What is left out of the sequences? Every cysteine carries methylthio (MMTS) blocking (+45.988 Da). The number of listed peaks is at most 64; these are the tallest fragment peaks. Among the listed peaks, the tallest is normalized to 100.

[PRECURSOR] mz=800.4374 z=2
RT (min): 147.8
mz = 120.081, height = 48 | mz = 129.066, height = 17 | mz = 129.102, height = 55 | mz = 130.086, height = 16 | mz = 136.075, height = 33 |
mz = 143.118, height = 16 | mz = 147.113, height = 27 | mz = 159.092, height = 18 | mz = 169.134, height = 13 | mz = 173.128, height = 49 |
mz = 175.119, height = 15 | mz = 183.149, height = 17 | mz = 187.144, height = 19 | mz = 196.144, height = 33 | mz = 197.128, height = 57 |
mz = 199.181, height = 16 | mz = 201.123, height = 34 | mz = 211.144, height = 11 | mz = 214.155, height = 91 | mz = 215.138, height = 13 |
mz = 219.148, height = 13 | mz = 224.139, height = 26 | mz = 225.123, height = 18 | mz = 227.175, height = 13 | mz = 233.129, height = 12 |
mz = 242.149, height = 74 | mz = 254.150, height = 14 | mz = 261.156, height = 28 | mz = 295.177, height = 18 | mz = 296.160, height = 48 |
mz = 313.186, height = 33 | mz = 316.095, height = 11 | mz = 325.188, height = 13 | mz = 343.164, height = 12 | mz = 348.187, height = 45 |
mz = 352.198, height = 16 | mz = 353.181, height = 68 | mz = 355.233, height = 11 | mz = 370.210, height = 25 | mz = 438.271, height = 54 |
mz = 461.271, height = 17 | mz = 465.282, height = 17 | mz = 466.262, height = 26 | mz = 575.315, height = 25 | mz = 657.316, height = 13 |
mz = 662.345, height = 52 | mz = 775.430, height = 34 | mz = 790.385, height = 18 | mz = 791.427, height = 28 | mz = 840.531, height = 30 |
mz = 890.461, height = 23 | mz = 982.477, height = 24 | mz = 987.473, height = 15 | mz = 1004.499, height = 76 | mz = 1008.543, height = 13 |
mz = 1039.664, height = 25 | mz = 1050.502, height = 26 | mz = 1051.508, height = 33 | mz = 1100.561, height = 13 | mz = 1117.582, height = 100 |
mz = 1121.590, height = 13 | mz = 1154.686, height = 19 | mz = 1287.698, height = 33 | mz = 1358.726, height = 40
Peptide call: QLAGILNDLSNLSNK
Chance of being right: 99%
Chemical formula: C68H118N20O24 | Calculated monoisotopic mass: 1598.8628 Da | Precursor mass error: -1.6 ppm | Intensity explained: 68% | Bonds covered: 13 of 14 | Protein's organism: Saccharomyces cerevisiae | Measured neutral mass: 1598.860 Da | Stretches of unproven order: Q1-L2
Assigned peaks: 129.066 internal AG, 129.102 y1-H2O, 130.086 y1-NH3, 147.113 y1, 173.128 internal LS-CO, 199.181 internal IL-CO, 201.123 internal LS, 214.155 a2, 224.139 b2-H2O, 225.123 b2-NH3, 227.175 internal IL, 242.149 b2, 261.156 y2, 295.177 b3-H2O, 296.160 b3-NH3, 313.186 b3, 343.164 internal LND, 348.187 y3, 352.198 b4-H2O, 353.181 b4-NH3, 355.233 internal LAGI, 370.210 b4, 461.271 y4, 465.282 b5-H2O, 466.262 b5-NH3, 575.315 y5, 662.345 y6, 775.430 y7, 791.427 parent-H2O^2, 890.461 y8, 987.473 y9-NH3, 1004.499 y9, 1008.543 b10-NH3, 1100.561 y10-NH3, 1117.582 y10, 1121.590 b11-H2O, 1287.698 y12, 1358.726 y13

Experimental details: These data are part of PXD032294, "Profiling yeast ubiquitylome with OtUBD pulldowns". The sample was prepared from Saccharomyces cerevisiae. Recorded for this sample: material: whole cell lysate, affinity pulldown eluate; medium: YPD; time: mid-exponential phase. Protease: trypsin. The peptides were measured on Q Exactive.